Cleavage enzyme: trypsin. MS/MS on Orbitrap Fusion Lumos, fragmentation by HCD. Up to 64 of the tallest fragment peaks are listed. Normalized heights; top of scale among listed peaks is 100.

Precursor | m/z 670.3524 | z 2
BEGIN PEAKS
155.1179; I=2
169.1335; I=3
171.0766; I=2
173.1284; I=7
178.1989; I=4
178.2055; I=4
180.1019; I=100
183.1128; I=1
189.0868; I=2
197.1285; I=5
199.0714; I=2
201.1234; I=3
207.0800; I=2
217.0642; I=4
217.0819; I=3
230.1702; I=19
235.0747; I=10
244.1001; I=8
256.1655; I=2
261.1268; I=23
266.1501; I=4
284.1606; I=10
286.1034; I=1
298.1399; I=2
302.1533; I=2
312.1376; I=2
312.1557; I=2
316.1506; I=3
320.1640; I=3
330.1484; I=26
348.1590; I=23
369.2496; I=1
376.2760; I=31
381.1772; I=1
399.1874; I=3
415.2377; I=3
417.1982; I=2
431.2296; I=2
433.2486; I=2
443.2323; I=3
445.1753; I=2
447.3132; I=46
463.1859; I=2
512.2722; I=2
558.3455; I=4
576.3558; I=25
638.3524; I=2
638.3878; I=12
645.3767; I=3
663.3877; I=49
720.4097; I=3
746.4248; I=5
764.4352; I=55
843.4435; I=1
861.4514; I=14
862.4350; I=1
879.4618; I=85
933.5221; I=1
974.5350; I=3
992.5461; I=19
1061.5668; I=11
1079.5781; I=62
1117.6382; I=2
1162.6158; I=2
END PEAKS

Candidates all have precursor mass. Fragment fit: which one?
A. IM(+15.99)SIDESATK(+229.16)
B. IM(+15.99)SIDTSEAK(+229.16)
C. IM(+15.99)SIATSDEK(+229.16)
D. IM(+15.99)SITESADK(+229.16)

Chosen: B (IM(+15.99)SIDTSEAK(+229.16)).

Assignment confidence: 99%
Labelled peaks: 171.08 = int(TS-18), 173.13 = int(SI-28), 183.11 = int(SI-18), 189.09 = int(TS), 197.13 = b2-64, 199.07 = int(DT-18), 201.12 = int(SI), 207.08 = int(M(+15.99)S-28), 217.06 = int(M(+15.99)S-18), 217.08 = int(DT), 230.17 = tag ion, 235.07 = int(M(+15.99)S), 261.13 = b2, 284.16 = b3-64, 298.14 = int(SID-18), 316.15 = int(SID), 320.16 = a3, 330.15 = b3-18, 348.16 = b3, 376.28 = y1, 417.20 = int(SIDT), 431.23 = y6-18^2, 443.23 = b4-18, 447.31 = y2, 463.19 = int(M(+15.99)SID), 512.27 = b5-64, 558.35 = y3-18, 576.36 = y3, 638.35 = precursor-64^2, 645.38 = y4-18, 663.39 = y4, 746.42 = y5-18, 764.44 = y5, 861.45 = y6-18, 862.44 = y6-17, 879.46 = y6, 974.54 = y7-18, 992.55 = y7, 1061.57 = y8-18, 1079.58 = y8, 1162.62 = y9-64